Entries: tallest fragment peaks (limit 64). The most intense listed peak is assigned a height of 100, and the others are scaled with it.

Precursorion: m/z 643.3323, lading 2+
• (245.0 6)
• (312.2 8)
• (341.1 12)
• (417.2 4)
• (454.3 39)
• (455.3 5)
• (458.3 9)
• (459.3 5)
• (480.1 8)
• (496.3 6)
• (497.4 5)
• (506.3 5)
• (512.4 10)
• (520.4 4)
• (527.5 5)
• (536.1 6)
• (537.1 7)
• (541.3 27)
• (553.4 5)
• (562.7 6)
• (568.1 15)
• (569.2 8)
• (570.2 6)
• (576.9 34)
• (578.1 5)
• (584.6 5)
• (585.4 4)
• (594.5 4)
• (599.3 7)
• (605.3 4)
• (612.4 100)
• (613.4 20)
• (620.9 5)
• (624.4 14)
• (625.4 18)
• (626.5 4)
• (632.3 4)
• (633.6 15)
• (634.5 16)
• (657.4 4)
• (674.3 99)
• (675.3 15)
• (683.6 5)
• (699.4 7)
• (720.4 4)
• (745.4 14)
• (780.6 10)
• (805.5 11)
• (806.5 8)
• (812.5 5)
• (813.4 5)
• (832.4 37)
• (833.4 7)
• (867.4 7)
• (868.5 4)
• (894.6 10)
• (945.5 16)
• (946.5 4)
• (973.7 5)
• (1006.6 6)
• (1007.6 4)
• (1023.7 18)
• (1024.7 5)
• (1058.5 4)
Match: KVIISAPANEED - very high, 99%
Formula: C55H92N14O21; Calculated mass: 1284.6561 Da; Precursor mass error: -4.7 ppm; Backbone bonds with an ion: 9 of 11; Protein match: Glyceraldehyde-3-phosphate dehydrogenase 1 (gapA, P09124); Protein positions: 116-127; Peptide ends: one end was not made by the enzyme
Assignments:
y4+ 506.3
y6+ 674.3
y7+ 745.4
y8+ 832.4
y9+ 945.5
y10+ 1058.5
b3+ 341.1
b4+ 454.3
b5+ 541.3
b6+ 612.4
b8+ 780.6
b9+ 894.6
b10+ 1023.7
b10++ 512.4
b11++ 576.9
y2-H2O+ 245.0
b6-H2O+ 594.5
b10-NH3+ 1006.6
parent-H2O++ 634.5
b4+ 13C 455.3
b6+ 13C 613.4
y6+ 13C 675.3
y8+ 13C 833.4
y9+ 13C 946.5
b10-NH3+ 13C 1007.6
b10+ 13C 1024.7

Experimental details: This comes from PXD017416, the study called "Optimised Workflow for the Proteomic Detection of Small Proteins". The specimen is from Bacillus subtilis subsp. subtilis str. 168. Conditions of this sample: strain: 168 trp+; material: cells (intracellular proteins); extract: Arg-C digest; method: LTQ Orbitrap Elite, CID. Fragmentation used: CID. Fragment m/z values are accurate only to about 0.5.